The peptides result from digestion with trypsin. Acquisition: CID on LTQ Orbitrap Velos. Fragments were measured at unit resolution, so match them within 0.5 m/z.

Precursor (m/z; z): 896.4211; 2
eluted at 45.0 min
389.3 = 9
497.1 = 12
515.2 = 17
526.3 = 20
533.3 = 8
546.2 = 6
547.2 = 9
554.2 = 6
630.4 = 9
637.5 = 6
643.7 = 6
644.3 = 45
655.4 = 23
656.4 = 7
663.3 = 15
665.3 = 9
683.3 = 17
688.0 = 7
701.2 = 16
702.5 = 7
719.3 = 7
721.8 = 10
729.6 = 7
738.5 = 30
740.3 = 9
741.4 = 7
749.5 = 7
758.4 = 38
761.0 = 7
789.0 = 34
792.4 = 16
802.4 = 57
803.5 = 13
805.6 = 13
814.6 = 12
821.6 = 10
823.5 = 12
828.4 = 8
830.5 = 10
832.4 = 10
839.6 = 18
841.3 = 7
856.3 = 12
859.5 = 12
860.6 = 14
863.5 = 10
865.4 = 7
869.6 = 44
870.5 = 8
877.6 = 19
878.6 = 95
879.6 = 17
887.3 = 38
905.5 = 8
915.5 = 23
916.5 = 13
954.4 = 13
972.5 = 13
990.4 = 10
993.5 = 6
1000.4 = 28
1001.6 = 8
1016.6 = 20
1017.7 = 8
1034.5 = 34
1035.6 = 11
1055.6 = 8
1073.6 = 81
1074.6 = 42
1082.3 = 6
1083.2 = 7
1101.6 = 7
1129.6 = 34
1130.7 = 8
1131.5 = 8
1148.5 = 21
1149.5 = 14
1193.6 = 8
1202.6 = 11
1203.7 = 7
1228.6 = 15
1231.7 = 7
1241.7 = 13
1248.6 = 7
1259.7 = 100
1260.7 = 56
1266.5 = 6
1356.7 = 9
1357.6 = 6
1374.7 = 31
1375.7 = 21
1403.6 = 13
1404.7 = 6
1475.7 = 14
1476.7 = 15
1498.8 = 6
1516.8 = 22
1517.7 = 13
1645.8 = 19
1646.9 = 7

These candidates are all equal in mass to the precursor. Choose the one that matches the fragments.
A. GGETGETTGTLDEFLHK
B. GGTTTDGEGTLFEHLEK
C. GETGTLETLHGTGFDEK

Choose B, GGTTTDGEGTLFEHLEK. The number of matched b and y ions is 4 for A, 27 for B and 8 for C.

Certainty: 0.99
Marked peaks: y11 = 1259.7 | y9 = 1073.6 | y6 = 802.4 | y11 isotope = 1260.7 | y9 isotope = 1074.6 | p-H2O(2+) = 887.3 | b9-H2O = 758.4 | y14(2+) = 789.0 | y12 = 1374.7 | y13(2+) = 738.5 | y5 = 655.4 | y7 = 915.5 | b15 = 1516.8 | y12 isotope = 1375.7 | y8 = 1016.6 | y4 = 526.3 | b16 = 1645.8 | y15(2+) = 839.6 | b6-H2O = 515.2 | b8-H2O = 701.2 | y13 isotope = 1476.7 | y13 = 1475.7 | y7 isotope = 916.5 | b14 = 1403.6 | b15 isotope = 1517.7 | b11-H2O = 972.5 | y6 isotope = 803.5 | b16(2+) = 823.5 | y10 = 1202.6 | b11 = 990.4 | y12-H2O = 1356.7 | y3 = 389.3 | y11(2+) = 630.4 | y9-H2O = 1055.6 | b6 = 533.3 | y8 isotope = 1017.7 | y10 isotope = 1203.7 | b8 = 719.3 | b16 isotope = 1646.9 | b13-H2O = 1248.6 | y12(2+) = 688.0 | y5 isotope = 656.4 | b14 isotope = 1404.7 | b13 = 1266.5 | y5-H2O = 637.5 | b15-H2O = 1498.8